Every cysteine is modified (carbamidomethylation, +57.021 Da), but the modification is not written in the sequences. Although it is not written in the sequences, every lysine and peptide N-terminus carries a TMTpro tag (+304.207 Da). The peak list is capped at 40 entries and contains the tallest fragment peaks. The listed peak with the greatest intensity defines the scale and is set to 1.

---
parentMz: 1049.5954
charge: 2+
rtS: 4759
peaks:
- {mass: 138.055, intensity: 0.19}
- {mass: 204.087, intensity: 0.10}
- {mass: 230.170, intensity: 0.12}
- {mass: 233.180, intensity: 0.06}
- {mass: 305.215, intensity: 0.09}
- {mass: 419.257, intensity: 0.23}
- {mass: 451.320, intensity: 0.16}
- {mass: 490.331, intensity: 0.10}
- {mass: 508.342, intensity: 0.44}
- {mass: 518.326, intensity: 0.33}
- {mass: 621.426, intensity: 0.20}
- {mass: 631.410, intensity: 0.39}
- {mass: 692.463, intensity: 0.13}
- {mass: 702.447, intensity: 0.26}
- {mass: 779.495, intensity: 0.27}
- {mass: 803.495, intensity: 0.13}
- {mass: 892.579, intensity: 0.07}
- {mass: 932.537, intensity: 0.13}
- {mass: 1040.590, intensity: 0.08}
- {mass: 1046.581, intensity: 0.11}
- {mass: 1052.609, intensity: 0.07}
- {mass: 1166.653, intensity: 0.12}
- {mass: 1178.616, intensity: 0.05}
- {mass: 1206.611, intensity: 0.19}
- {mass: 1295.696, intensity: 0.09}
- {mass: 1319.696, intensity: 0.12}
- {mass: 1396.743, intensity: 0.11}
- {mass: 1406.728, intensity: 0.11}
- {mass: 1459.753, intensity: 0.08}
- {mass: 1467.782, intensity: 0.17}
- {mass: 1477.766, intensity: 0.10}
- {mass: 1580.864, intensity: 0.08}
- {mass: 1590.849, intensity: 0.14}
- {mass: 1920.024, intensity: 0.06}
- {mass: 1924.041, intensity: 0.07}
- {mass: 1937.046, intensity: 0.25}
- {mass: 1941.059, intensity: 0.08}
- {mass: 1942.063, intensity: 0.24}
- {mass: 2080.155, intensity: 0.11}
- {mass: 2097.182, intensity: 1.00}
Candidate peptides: {"NVIATENCISAIGK": "99%"}
Elemental formula: C78[13C]14H158N20[15N]4O28S
Theoretical neutral mass: 2097.1749 Da
Precursor error: +0.6 ppm
Matched intensity: 67%
Taxon: Rattus norvegicus
Order not shown by the fragments: none
Assigned peaks: intact tag at 305.215 | b(1) at 419.257 | y(1) at 451.320 | a(2) at 490.331 | y(2) at 508.342 | b(2) at 518.326 | y(3) at 621.426 | b(3) at 631.410 | y(4) at 692.463 | b(4) at 702.447 | y(5) at 779.495 | b(5) at 803.495 | y(6) at 892.579 | b(6) at 932.537 | precursor-H2O 2+ at 1040.590 | b(7) at 1046.581 | y(7) at 1052.609 | y(8) at 1166.653 | a(8) at 1178.616 | b(8) at 1206.611 | y(9) at 1295.696 | b(9) at 1319.696 | y(10) at 1396.743 | b(10) at 1406.728 | b(11)-H2O at 1459.753 | y(11) at 1467.782 | b(11) at 1477.766 | y(12) at 1580.864 | b(12) at 1590.849

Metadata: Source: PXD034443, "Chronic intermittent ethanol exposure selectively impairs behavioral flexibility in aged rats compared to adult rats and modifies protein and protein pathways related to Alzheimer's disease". The sample analysed here came from Rattus norvegicus. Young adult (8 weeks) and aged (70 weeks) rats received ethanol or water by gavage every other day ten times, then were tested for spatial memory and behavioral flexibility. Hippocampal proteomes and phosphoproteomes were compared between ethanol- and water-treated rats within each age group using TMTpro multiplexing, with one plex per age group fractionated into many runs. Conditions of this sample: material: hippocampus; time: young adult (8 weeks old at start); tmt mix: ethanol gavage and water gavage rats; fraction: 6. Proteins were subjected to digestion with trypsin. Recorded on Q Exactive HF.